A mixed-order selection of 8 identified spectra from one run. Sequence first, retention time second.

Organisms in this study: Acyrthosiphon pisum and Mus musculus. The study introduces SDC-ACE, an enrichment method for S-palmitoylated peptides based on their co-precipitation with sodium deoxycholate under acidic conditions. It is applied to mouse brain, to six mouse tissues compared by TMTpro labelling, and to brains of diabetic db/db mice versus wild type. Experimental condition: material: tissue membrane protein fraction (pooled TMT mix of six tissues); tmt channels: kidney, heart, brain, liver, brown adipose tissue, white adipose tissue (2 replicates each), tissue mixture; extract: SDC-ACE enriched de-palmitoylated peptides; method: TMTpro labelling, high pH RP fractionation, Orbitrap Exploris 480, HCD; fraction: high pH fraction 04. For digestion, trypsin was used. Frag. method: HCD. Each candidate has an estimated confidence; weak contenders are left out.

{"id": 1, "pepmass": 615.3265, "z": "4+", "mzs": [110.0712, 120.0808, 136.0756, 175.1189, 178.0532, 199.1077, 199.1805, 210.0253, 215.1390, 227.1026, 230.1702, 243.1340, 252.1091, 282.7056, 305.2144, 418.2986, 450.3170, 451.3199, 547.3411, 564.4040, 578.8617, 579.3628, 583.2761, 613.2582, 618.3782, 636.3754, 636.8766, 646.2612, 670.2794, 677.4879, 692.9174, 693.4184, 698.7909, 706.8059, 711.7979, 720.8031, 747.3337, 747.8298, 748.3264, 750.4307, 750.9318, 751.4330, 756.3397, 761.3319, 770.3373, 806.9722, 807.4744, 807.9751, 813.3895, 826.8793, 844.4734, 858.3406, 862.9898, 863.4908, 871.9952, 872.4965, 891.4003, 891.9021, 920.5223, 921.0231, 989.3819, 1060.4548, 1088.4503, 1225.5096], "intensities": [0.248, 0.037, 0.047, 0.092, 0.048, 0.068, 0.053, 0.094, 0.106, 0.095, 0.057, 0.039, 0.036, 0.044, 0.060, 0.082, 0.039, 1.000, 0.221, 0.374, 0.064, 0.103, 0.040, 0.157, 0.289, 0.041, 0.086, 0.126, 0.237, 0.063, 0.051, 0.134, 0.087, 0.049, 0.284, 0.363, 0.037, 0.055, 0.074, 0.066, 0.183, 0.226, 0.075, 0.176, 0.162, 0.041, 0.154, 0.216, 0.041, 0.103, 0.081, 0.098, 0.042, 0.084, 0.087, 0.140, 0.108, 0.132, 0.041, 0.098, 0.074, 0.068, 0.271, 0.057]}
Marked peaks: {"451.3199": "y1", "564.4040": "y2", "282.7056": "y2++", "677.4879": "y3", "646.2612": "b5", "858.3406": "b7", "989.3819": "b8", "1088.4503": "b9", "1225.5096": "b10", "613.2582": "b10++", "670.2794": "b11++", "720.8031": "b12++", "770.3373": "b13++", "826.8793": "b14++", "891.4003": "b15++", "711.7979": "b12-H2O++", "761.3319": "b13-H2O++", "1060.4548": "a9", "215.1390": "LE-CO internal", "243.1340": "LE internal", "252.1091": "HN internal", "110.0712": "Imm-H", "305.2144": "whole tag", "891.9021": "b15++ iso1"}
Assignment: C[+57.0215]DVRDPDMVHNTVLELIK[+304.2071]
Assignment confidence: 99%
RT: 81.9 min

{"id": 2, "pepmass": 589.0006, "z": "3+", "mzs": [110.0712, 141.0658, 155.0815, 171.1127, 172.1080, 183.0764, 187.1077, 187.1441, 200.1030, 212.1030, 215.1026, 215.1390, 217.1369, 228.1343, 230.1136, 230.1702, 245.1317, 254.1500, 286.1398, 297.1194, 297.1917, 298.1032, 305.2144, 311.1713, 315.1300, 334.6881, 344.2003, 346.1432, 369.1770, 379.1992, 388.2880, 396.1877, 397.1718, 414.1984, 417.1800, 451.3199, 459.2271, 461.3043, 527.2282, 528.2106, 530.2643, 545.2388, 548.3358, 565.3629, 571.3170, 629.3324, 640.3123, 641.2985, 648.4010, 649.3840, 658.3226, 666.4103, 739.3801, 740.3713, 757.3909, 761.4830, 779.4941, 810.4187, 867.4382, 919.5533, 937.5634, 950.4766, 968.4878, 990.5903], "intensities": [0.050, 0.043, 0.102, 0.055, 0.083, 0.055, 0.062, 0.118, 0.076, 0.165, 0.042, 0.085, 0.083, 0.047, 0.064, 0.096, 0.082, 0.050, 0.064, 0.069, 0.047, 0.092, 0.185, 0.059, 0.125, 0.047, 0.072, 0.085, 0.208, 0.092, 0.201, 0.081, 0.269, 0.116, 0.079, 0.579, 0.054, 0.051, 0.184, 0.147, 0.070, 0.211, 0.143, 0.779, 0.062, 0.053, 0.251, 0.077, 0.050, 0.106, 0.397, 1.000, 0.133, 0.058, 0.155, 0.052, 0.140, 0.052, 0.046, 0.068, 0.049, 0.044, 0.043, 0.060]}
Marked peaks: {"451.3199": "y1", "565.3629": "y2", "666.4103": "y3", "779.4941": "y4", "937.5634": "y6", "200.1030": "b2", "315.1300": "b3", "414.1984": "b4", "545.2388": "b5", "658.3226": "b6", "757.3909": "b7", "548.3358": "y2-NH3", "648.4010": "y3-H2O", "649.3840": "y3-NH3", "761.4830": "y4-H2O", "919.5533": "y6-H2O", "990.5903": "y7-H2O", "183.0764": "b2-NH3", "297.1194": "b3-H2O", "298.1032": "b3-NH3", "396.1877": "b4-H2O", "397.1718": "b4-NH3", "527.2282": "b5-H2O", "528.2106": "b5-NH3", "640.3123": "b6-H2O", "641.2985": "b6-NH3", "739.3801": "b7-H2O", "740.3713": "b7-NH3", "810.4187": "b8-H2O", "867.4382": "b9-H2O", "968.4878": "b10-H2O", "172.1080": "a2", "171.1127": "VA internal", "187.1077": "DV-CO internal", "187.1441": "TL-CO internal", "212.1030": "AGT-H2O internal", "215.1026": "DV internal", "215.1390": "TL internal", "217.1369": "MI-CO internal", "228.1343": "VAG internal", "230.1136": "AGT internal", "245.1317": "MI internal", "286.1398": "ADV internal", "344.2003": "VMI internal", "346.1432": "DVM internal", "417.1800": "ADVM internal", "459.2271": "DVMI internal", "305.2144": "whole tag"}
Assignment: QADVMIVAGTLTNK[+304.2071]
Assignment confidence: 99%
RT: 76.7 min

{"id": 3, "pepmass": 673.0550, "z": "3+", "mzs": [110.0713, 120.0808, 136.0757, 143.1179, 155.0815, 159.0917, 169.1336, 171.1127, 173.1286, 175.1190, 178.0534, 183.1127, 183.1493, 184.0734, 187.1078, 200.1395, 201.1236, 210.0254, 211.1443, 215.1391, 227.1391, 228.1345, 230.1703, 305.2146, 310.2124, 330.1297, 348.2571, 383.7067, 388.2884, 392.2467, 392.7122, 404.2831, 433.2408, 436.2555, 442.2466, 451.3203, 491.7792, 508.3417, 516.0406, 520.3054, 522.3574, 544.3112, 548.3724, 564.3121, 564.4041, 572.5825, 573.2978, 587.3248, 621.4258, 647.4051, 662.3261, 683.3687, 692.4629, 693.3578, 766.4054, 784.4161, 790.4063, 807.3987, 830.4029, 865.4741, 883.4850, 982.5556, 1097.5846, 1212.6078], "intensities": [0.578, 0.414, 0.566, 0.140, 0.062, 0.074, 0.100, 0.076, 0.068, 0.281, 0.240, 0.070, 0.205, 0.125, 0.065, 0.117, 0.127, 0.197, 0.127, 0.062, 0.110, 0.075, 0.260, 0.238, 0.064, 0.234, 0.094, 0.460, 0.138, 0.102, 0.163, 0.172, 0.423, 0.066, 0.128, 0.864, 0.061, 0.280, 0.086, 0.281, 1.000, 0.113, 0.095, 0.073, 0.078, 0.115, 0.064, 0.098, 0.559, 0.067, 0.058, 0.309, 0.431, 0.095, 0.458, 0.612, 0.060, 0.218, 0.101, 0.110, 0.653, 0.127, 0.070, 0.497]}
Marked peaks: {"451.3203": "y1", "522.3574": "y2", "621.4258": "y3", "692.4629": "y4", "392.2467": "b1", "520.3054": "b2", "683.3687": "b3", "784.4161": "b4", "883.4850": "b5", "982.5556": "b6", "1097.5846": "b7", "1212.6078": "b8", "766.4054": "b4-H2O", "865.4741": "b5-H2O", "143.1179": "AV-CO internal", "171.1127": "AV internal", "173.1286": "TV-CO internal", "183.1127": "TV-H2O internal", "201.1236": "TV internal", "330.1297": "VDD internal", "136.0757": "Imm-Y", "305.2146": "whole tag"}
Assignment: [+304.2071]-SQYTVVDDIAVAK[+304.2071]
Assignment confidence: 99%
RT: 77.2 min

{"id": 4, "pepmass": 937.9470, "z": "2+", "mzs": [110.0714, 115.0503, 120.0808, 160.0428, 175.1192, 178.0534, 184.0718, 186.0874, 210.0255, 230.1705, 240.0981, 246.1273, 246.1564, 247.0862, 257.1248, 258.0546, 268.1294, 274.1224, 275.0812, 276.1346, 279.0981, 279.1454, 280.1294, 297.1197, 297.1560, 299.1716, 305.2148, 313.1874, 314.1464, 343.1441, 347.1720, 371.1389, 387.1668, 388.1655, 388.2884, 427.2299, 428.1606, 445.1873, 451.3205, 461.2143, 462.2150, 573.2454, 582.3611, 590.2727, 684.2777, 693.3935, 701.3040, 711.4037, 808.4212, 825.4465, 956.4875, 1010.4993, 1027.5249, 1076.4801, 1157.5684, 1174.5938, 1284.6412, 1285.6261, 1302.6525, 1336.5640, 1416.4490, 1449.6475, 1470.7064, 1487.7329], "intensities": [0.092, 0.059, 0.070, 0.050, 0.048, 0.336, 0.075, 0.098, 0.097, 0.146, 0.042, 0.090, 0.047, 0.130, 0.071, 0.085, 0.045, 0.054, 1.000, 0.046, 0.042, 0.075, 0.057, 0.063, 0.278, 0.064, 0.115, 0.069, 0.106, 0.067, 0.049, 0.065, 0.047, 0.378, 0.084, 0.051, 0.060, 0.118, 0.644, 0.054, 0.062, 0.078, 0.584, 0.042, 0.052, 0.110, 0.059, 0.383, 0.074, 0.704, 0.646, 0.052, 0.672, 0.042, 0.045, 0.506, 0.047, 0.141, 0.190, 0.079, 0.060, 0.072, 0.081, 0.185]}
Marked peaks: {"451.3205": "y1", "582.3611": "y2", "711.4037": "y3", "825.4465": "y4", "956.4875": "y5", "1027.5249": "y6", "1174.5938": "y7", "1302.6525": "y8", "1487.7329": "y10", "275.0812": "b2", "388.1655": "b3", "445.1873": "b4", "573.2454": "b5", "701.3040": "b6", "693.3935": "y3-H2O", "808.4212": "y4-NH3", "1010.4993": "y6-NH3", "1157.5684": "y7-NH3", "1284.6412": "y8-H2O", "1285.6261": "y8-NH3", "1470.7064": "y10-NH3", "258.0546": "b2-NH3", "371.1389": "b3-NH3", "428.1606": "b4-NH3", "684.2777": "b6-NH3", "247.0862": "a2", "186.0874": "GQ internal", "246.1273": "C[+57.0215]I-CO internal", "257.1248": "QQ internal", "274.1224": "C[+57.0215]I internal", "276.1346": "QF internal", "299.1716": "IGQ internal", "314.1464": "GQQ internal", "347.1720": "QFA internal", "427.2299": "IGQQ internal", "461.2143": "GQQF internal", "120.0808": "Imm-F", "305.2148": "whole tag"}
Assignment: NC[+57.0215]IGQQFAMNEMK[+304.2071]
Assignment confidence: 99%
RT: 66.3 min

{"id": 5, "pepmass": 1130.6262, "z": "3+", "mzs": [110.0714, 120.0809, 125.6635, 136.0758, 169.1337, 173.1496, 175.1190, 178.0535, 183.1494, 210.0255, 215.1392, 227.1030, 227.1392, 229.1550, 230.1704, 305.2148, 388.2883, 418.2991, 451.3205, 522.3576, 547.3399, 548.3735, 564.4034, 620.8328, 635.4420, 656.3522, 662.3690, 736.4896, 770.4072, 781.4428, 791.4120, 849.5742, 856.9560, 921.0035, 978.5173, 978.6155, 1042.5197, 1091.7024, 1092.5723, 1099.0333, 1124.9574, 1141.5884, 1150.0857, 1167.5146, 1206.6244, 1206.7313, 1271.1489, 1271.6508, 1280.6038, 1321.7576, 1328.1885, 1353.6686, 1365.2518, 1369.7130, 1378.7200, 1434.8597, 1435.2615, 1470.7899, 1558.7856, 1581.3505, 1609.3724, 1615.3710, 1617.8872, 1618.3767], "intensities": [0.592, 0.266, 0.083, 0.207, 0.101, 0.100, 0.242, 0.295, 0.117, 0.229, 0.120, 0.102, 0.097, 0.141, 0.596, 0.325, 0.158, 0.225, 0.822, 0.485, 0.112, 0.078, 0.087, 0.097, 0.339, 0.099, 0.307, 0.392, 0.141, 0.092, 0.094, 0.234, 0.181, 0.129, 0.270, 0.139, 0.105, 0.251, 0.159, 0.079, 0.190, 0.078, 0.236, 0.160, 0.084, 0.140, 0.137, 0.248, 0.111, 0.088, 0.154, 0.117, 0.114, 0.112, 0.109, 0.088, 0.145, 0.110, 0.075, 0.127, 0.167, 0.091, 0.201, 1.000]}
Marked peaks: {"451.3205": "y1", "522.3576": "y2", "635.4420": "y3", "736.4896": "y4", "849.5742": "y5", "978.6155": "y6", "1091.7024": "y7", "1206.7313": "y8", "1321.7576": "y9", "921.0035": "b10++", "978.5173": "b11++", "1092.5723": "b13++", "1150.0857": "b14++", "1206.6244": "b15++", "1271.1489": "b16++", "1369.7130": "b18-NH3++", "215.1392": "a2", "1124.9574": "precursor-NH3+++", "305.2148": "whole tag", "1271.6508": "b16++ iso1"}
Assignment: LEDEC[+57.0215]SELK[+304.2071]K[+304.2071]DIDDLELTLAK[+304.2071]
Assignment confidence: 99%
RT: 90.9 min

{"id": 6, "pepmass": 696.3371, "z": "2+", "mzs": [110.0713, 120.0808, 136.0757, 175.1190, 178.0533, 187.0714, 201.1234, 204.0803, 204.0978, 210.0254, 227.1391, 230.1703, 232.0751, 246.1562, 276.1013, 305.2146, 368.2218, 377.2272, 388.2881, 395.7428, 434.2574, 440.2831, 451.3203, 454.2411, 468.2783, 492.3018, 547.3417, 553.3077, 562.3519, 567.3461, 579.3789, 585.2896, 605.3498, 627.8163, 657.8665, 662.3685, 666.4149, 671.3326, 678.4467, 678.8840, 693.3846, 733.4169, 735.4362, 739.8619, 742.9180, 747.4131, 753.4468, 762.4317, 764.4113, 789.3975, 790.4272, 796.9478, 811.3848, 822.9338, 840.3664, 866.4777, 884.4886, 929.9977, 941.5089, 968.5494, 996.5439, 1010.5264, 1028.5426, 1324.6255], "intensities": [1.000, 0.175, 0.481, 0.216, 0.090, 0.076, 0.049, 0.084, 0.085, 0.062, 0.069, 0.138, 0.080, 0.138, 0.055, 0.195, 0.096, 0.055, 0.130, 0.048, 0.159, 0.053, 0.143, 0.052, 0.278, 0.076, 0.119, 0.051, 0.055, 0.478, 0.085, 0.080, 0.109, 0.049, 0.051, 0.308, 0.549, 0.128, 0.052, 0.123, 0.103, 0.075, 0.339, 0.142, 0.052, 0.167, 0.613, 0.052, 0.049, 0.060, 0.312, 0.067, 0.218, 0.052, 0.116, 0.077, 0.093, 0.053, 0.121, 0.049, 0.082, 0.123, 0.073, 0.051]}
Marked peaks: {"204.0978": "y2", "468.2783": "b1", "567.3461": "b2", "666.4149": "b3", "753.4468": "b4", "884.4886": "b5", "941.5089": "b6", "1028.5426": "b7", "187.0714": "y2-NH3", "735.4362": "b4-H2O", "866.4777": "b5-H2O", "1010.5264": "b7-H2O", "440.2831": "a1", "276.1013": "SMG internal", "136.0757": "Imm-Y", "305.2146": "whole tag"}
Assignment: [+304.2071]-YVVSMGSC[+57.0215]AN
Assignment confidence: 99%
RT: 63.6 min

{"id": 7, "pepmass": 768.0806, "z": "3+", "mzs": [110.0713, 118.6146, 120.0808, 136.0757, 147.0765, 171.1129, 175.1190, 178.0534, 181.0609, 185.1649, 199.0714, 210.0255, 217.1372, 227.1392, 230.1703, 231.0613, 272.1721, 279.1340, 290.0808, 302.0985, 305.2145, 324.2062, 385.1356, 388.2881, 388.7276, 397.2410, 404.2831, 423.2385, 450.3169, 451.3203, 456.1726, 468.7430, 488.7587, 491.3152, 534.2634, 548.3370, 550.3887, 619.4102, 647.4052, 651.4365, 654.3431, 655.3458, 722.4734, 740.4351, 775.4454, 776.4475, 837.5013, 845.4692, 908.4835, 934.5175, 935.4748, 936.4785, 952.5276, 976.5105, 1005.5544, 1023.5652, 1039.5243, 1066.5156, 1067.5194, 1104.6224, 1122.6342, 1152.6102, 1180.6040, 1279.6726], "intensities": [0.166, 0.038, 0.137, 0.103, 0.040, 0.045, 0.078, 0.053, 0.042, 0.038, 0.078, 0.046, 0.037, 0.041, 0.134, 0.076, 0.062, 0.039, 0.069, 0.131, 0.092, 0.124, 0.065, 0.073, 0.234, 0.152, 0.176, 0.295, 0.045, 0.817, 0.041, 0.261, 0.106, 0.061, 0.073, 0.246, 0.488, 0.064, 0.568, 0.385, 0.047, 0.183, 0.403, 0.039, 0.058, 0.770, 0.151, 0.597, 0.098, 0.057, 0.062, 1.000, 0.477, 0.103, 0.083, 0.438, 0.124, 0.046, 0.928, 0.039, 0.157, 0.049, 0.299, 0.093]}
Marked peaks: {"451.3203": "y1", "550.3887": "y2", "651.4365": "y3", "722.4734": "y4", "837.5013": "y5", "952.5276": "y6", "1023.5652": "y7", "1122.6342": "y8", "404.2831": "b1", "491.3152": "b2", "548.3370": "b3", "647.4052": "b4", "776.4475": "b5", "936.4785": "b6", "1067.5194": "b7", "1180.6040": "b8", "1279.6726": "b9", "934.5175": "y6-H2O", "1005.5544": "y7-H2O", "1104.6224": "y8-H2O", "619.4102": "a4", "908.4835": "a6", "1039.5243": "a7", "1152.6102": "a8", "171.1129": "VA internal", "231.0613": "N[+0.9840]D internal", "290.0808": "EC[+57.0215] internal", "302.0985": "AN[+0.9840]D internal", "305.2145": "whole tag"}
Assignment: [+304.2071]-VSGVEC[+57.0215]MIVAN[+0.9840]DATVK[+304.2071]
Assignment confidence: 99%
RT: 78.9 min

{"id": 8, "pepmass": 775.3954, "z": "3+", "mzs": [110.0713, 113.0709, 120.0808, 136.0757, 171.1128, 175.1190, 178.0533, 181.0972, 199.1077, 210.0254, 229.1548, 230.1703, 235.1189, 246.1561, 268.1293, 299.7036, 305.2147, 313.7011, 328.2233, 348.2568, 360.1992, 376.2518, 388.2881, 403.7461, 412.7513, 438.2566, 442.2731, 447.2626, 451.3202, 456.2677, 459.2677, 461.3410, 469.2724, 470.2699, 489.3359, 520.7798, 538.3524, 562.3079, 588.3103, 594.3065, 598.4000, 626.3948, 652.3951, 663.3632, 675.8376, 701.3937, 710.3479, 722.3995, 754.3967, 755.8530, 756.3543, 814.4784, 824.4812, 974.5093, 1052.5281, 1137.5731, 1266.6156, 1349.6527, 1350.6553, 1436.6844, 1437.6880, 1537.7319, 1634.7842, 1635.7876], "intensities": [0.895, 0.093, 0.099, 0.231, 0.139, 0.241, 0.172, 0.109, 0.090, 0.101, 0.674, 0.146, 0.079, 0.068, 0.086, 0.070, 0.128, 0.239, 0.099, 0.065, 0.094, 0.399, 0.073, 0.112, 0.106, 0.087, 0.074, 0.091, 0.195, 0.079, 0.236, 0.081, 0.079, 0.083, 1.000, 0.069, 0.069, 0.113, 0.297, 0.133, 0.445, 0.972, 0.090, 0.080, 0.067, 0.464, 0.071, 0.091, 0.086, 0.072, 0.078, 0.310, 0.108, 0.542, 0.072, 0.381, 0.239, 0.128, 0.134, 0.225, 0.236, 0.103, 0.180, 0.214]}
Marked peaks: {"175.1190": "y1", "246.1561": "y2", "360.1992": "y3", "459.2677": "y4", "588.3103": "y5", "701.3937": "y6", "814.4784": "y7", "974.5093": "y8", "1137.5731": "y9", "1266.6156": "y10", "376.2518": "b1", "489.3359": "b2", "626.3948": "b3", "313.7011": "b3++", "412.7513": "b5++", "456.2677": "b6++", "594.3065": "b8++", "675.8376": "b9++", "755.8530": "b10++", "1349.6527": "y11-CH4SO", "1436.6844": "y12-CH4SO", "1537.7319": "y13-CH4SO", "1634.7842": "y14-CH4SO", "403.7461": "b5-H2O++", "447.2626": "b6-H2O++", "520.7798": "b7-H2O++", "348.2568": "a1", "461.3410": "a2", "598.4000": "a3", "171.1128": "PT-CO internal", "181.0972": "PT-H2O internal", "199.1077": "PT internal", "235.1189": "HP internal", "110.0713": "Imm-H", "136.0757": "Imm-Y", "305.2147": "whole tag", "756.3543": "b10++ iso1", "1350.6553": "y11-CH4SO iso1", "1437.6880": "y12-CH4SO iso1", "1635.7876": "y14-CH4SO iso1"}
Assignment: [+304.2071]-ALHPTSM[+15.9949]EYC[+57.0215]IIEVNAR
Assignment confidence: 99%
RT: 67.0 min